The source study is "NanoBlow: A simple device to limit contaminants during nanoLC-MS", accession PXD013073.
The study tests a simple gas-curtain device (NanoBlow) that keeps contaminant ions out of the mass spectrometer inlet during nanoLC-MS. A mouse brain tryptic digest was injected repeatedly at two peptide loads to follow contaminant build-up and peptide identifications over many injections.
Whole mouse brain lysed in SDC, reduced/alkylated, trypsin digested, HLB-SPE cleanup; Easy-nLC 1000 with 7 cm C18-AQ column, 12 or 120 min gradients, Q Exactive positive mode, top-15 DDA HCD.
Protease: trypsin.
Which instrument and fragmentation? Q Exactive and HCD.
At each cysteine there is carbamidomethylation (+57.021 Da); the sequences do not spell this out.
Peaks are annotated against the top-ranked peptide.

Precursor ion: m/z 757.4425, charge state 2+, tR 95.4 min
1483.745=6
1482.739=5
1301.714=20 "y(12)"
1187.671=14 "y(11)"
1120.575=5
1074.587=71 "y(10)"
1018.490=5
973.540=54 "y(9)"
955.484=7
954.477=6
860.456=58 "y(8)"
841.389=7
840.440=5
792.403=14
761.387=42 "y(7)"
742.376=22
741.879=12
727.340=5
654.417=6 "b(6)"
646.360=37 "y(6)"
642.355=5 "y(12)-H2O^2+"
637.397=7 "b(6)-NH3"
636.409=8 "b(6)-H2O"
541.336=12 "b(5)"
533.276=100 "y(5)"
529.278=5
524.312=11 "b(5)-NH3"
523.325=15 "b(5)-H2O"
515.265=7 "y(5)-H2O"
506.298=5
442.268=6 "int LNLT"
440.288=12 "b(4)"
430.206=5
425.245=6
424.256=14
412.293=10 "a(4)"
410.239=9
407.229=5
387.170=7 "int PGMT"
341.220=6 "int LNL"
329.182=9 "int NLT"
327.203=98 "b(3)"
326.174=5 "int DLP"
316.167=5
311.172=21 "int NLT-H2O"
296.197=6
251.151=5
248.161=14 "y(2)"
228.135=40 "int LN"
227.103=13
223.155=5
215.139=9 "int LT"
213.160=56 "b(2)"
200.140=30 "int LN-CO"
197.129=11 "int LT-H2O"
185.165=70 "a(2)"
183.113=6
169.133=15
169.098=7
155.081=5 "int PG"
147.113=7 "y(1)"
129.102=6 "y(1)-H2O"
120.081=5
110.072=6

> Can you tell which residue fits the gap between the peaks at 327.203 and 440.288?
The match is leucine or isoleucine (L/I): gap 113.085, residue mass 113.084.

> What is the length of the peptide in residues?
Peptide length = 14 residues.

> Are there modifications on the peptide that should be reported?
None to report.

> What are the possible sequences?
VLNLTLVDLPGMTK
Probability: 99%